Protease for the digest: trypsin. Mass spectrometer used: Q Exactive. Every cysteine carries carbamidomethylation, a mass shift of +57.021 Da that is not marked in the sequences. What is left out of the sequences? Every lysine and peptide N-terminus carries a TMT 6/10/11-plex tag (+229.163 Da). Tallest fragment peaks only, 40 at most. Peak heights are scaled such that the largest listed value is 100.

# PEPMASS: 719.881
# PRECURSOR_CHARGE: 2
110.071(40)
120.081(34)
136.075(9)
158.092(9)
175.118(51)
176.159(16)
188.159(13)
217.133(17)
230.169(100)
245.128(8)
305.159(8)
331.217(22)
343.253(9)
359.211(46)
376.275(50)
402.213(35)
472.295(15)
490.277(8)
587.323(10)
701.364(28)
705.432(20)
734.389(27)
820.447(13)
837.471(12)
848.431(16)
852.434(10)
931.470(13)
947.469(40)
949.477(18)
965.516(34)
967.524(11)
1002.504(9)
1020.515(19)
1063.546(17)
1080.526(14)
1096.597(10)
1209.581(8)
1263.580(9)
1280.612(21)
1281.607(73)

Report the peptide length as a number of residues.
10 amino acid residues.

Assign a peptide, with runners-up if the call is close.
EDLNFTAPFR - very high, 99%

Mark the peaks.
y(1) = 175.118, y(4) = 490.277, y(7) = 852.434, y(8) = 965.516, b(1) = 359.211, b(3) = 587.323, b(4) = 701.364, b(5) = 848.431, b(6) = 949.477, b(7) = 1020.515, y(1)-17 = 158.092, y(2)-17 = 305.159, y(3)-17 = 402.213, b(6)-18 = 931.470, b(7)-18 = 1002.504, a(1) = 331.217, int. PF-28 = 217.133, int. PF = 245.128, F immonium = 120.081, tag ion = 230.169

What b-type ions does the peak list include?
b1, b3, b4, b5, b6 and b7.

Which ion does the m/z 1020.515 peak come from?
The peak at m/z 1020.515 is the ion b(7), which here means the first 7 residues (EDLNFTA), charge 1+.

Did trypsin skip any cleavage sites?
None present.